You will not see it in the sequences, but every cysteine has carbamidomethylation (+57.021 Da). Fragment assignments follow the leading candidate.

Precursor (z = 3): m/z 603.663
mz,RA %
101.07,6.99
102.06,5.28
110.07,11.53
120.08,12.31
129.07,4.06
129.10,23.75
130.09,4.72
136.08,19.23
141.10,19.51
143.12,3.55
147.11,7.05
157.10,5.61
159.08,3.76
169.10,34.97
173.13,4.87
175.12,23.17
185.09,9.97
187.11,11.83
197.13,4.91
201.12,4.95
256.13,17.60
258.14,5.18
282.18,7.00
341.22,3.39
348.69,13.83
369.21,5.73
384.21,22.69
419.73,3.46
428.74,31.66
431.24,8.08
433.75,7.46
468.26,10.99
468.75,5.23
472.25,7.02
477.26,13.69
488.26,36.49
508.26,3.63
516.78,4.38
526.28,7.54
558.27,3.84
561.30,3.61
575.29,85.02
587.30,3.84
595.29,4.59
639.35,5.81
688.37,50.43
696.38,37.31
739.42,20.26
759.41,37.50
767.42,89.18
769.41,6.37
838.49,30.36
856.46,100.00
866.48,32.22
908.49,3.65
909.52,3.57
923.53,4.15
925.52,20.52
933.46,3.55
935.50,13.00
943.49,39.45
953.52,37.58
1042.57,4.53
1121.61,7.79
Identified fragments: y1 175.12, y4 431.24, y5 488.26, y6 575.29, y7 688.37, y8 759.41, y9 856.46, y9^2 428.74, y10 943.49, y10^2 472.25, y11 1042.57, b6 526.28, b7 639.35, b8 696.38, b8^2 348.69, b9 767.42, b9^2 384.21, b10 866.48, b10^2 433.75, b11 953.52, b11^2 477.26, b13 1121.61, b13^2 561.30, y9-H2O^2 419.73, y18-H2O^2 769.41, b6-H2O 508.26, b11-H2O 935.50, b11-H2O^2 468.26, b11-NH3^2 468.75, b12-H2O^2 516.78, a9 739.42, a10 838.49, a11 925.52, int. AG 129.07, int. PA-CO 141.10, int. SP-CO 157.10, int. PA 169.10, int. SL-CO 173.13, int. SP 185.09, int. VS 187.11, int. SL 201.12, int. SPA 256.13, int. GSL 258.14, int. PAL 282.18, int. LGAV 341.22, int. SPAL 369.21, imm. Q 101.07
Likeliest peptide: RPAGGSLGAVSPALSGGQAR, probability 0.99
Molecular formula: C75H129N27O25
Matched intensity: 89%
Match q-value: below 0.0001
From protein: Ras-related protein Rab-12 (Rab12, P35283)
Protein positions: 10-29
Precursor neutral mass: 1807.967 Da
Order taken from the database: R1-S6, G17-A19

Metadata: The specimen is from Mus musculus. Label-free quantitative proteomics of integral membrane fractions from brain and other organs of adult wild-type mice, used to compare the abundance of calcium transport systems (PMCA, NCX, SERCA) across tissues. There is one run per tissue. Recorded for this sample: genotype: wild type; material: lung; extract: integral membrane fraction (carbonate-extracted); time: adult. Protease for the digest: trypsin.